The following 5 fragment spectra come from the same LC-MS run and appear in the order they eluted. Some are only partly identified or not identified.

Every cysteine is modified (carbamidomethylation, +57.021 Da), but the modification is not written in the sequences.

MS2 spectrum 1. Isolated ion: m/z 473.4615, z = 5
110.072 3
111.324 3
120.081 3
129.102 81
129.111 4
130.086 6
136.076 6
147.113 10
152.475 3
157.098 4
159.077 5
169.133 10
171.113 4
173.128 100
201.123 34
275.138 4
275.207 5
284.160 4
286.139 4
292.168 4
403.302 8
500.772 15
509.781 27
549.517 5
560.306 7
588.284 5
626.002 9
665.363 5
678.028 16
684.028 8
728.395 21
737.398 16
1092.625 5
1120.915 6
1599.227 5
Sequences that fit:
1. SLIGVEYKPVSATGAEDKDKKK, probability 0.90
Mods: none | Cleavages seen: 8 of 21 | Residues whose order the peaks leave open: S1-L2, G4-A12, G14-A15, E16-D19
Ions assigned: 147.113 [y1 +K], 275.207 [y2 +K], 403.302 [y3 +K], 509.781 [y9^2], 560.306 [y10^2 +T], 684.028 [y19^3], 201.123 [b2 +SL], 737.398 [b15^2], 129.102 [y1-18], 130.086 [y1-17], 500.772 [y9-18^2], 728.395 [b15-18^2], 173.128 [a2], 157.098 [internal-GV], 159.077 [internal-SA], 171.113 [internal-IG], 284.160 [internal-PVS], 286.139 [internal-GVE], 136.076 [Y immonium]

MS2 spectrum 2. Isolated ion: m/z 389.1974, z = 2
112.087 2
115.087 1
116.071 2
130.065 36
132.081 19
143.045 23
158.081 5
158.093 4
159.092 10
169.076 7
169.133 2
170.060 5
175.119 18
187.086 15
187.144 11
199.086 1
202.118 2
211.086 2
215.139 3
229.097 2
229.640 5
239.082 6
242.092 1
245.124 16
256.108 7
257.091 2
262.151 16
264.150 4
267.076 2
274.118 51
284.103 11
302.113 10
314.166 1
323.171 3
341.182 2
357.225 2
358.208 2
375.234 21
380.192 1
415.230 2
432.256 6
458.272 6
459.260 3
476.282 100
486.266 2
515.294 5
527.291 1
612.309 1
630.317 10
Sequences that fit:
1. DWTISR, probability 0.95
Mods: none | Cleavages seen: 4 of 5 | Residues whose order the peaks leave open: D1-W2
Ions assigned: 175.119 [y1 +R], 262.151 [y2 +S], 375.234 [y3 +I], 476.282 [y4 +T], 302.113 [b2 +DW], 158.093 [y1-17], 245.124 [y2-17], 357.225 [y3-18], 358.208 [y3-17], 458.272 [y4-18], 459.260 [y4-17], 229.640 [y4-18^2], 323.171 [y5-17^2], 284.103 [b2-18], 274.118 [a2], 380.192 [prec-18^2], 187.144 [internal-TI-28], 215.139 [internal-TI], 112.087 [R-17 immonium], 159.092 [W immonium]

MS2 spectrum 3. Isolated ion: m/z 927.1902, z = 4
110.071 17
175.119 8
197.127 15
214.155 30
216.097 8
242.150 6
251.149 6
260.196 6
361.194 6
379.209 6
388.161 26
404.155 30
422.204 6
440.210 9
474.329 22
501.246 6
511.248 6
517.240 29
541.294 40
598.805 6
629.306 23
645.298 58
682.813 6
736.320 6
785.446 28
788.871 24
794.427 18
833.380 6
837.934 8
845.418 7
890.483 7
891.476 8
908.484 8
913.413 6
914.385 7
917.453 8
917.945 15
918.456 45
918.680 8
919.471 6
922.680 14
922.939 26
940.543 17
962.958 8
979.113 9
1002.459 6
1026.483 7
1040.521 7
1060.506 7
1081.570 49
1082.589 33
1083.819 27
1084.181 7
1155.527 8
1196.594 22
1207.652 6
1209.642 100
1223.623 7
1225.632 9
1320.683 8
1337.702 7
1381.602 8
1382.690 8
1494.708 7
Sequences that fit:
1. QLSQATAAATNHTTDNGVGPEEESVDPNQYYKIR at M+1, probability 0.55
2. QLSQATAAATNHTTDN(deam)GVGPEEESVDPNQYYKIR, probability 0.05
Ions assigned for the first candidate: 175.119 [y1 +R], 1081.570 [y8], 541.294 [y8^2], 361.194 [y8^3], 1196.594 [y9 +D], 598.805 [y9^2], 1382.690 [y11 +SV], 1040.521 [y18^2], 1381.602 [y24^2], 1002.459 [y27^3 +AAT], 242.150 [b2 +QL], 440.210 [b4-17], 511.248 [b5-17], 1494.708 [b15-17], 833.380 [b17-17^2], 214.155 [a2], 922.680 [prec-17^4], 110.071 [H immonium], 922.939 [prec-17^4 iso1]

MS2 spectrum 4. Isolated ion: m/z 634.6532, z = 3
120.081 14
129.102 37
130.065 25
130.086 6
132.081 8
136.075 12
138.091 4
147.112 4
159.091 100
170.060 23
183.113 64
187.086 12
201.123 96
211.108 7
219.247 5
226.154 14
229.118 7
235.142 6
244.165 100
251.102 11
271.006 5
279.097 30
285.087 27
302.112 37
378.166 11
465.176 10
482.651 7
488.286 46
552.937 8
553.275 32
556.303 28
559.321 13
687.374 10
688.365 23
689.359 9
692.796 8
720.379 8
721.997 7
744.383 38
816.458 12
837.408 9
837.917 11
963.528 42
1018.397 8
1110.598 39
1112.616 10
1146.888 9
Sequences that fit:
1. EVWDYVFFKEAPFPK, probability 0.99
Mods: none | Cleavages seen: 10 of 14 | Residues whose order the peaks leave open: E1-V2, D4-V6, P12-F13
Ions assigned: 147.112 [y1 +K], 244.165 [y2 +P], 488.286 [y4 +PF], 559.321 [y5 +A], 688.365 [y6 +E], 816.458 [y7 +K], 963.528 [y8 +F], 1110.598 [y9 +F], 744.383 [y12^2 +DYV], 229.118 [b2 +EV], 129.102 [y1-18], 130.086 [y1-17], 226.154 [y2-18], 211.108 [b2-18], 201.123 [a2], 251.102 [internal-DY-28], 279.097 [internal-DY], 302.112 [internal-WD], 378.166 [internal-DYV], 465.176 [internal-WDY], 120.081 [F immonium], 136.075 [Y immonium], 159.091 [W immonium]

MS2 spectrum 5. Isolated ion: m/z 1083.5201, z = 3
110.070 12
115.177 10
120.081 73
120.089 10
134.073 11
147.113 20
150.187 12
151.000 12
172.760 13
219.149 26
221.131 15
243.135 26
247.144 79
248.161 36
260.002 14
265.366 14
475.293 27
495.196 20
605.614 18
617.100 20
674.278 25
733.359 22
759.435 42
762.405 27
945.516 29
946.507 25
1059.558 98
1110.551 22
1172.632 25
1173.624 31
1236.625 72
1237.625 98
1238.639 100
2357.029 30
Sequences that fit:
1. VFIEGADAETFSEGEM(ox)VTFINWGNLNITK, probability 0.90
Mods: oxidation on M16 | Cleavages seen: 7 of 28 | Residues whose order the peaks leave open: V1-F2, I3-F19, G23-I27
Ions assigned: 147.113 [y1 +K], 248.161 [y2 +T], 759.435 [y7], 945.516 [y8 +W], 1059.558 [y9 +N], 1172.632 [y10 +I], 247.144 [b2 +VF], 219.149 [a2], 243.135 [internal-IE], 120.081 [F immonium]

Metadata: Sample from Homo sapiens. The peptides result from digestion with trypsin. These are HCD spectra.